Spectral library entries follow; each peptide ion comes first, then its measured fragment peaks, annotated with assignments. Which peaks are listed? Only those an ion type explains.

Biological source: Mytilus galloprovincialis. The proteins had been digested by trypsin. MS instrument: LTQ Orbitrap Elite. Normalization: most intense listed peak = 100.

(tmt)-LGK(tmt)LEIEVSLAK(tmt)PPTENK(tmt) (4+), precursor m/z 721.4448
230.168	100	whole tag
315.257	10	a1
343.251	12	b1
376.272	8	y1
409.231	2	y5²⁺
425.199	2	internal PPTE
490.315	6	y2
556.871	3	b6²⁺
619.358	11	y3
629.411	3	internal SLAK(tmt)
705.434	3	b9-H2O²⁺
762.476	2	b10-NH3²⁺
817.455	24	y5
896.492	2	y6-H2O
897.486	2	y6-NH3
914.508	77	y6
999.649	21	b5
1213.778	8	a7
1241.777	30	b7
1340.846	13	b8
1427.874	17	b9
1540.948	7	b10
Assignment confidence: 99%

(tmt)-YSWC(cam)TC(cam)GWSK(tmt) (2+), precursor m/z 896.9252
133.042	4	imm(C(cam))
136.075	5	imm(Y)
159.091	10	imm(W)
230.169	100	whole tag
365.236	24	a1
376.273	11	y1
393.231	15	b1
452.268	7	a2
462.251	4	b2-H2O
463.305	16	y2
480.262	27	b2
638.344	11	a3
648.329	4	b3-H2O
649.383	3	y3
666.339	6	b3
706.405	13	y4
798.370	8	a4
826.367	6	b4
866.433	11	y5
899.423	5	a5
927.412	4	b5
967.473	6	y6
1059.449	6	a6
1087.434	4	b6
1144.466	5	b7
1400.610	4	y9
1401.623	4	y9 13C
Assignment confidence: 99%

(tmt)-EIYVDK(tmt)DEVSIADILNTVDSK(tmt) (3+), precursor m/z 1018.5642
230.170	100	whole tag
300.154	5	internal IAD
331.218	16	a1
341.220	4	internal ILN
359.212	56	b1
376.275	12	y1
387.187	7	internal SIAD
444.301	12	a2
463.307	58	y2
472.297	26	b2
578.334	26	y3
607.363	7	a3
635.360	29	b3
661.370	8	b7²⁺
677.399	14	y4
734.425	9	b4
778.450	20	y5
849.453	43	b5
892.492	27	y6
1005.567	18	y7
1450.770	7	b8
1636.869	23	b10
Assignment confidence: 99%

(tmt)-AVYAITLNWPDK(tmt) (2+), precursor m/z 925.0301
136.074	8	imm(Y)
159.090	10	imm(W)
230.169	100	whole tag
273.210	26	a1
301.205	72	b1
329.179	6	internal TLN
334.174	4	internal VYA
372.278	15	a2
376.273	47	y1
400.272	53	b2
535.339	10	a3
563.335	47	b3
588.350	59	y3
634.371	69	b4
719.455	7	a5
747.454	25	b5
774.427	13	y4
830.489	9	b6-H2O
848.502	25	b6
1001.551	7	y6
1075.624	6	b8
Assignment confidence: 99%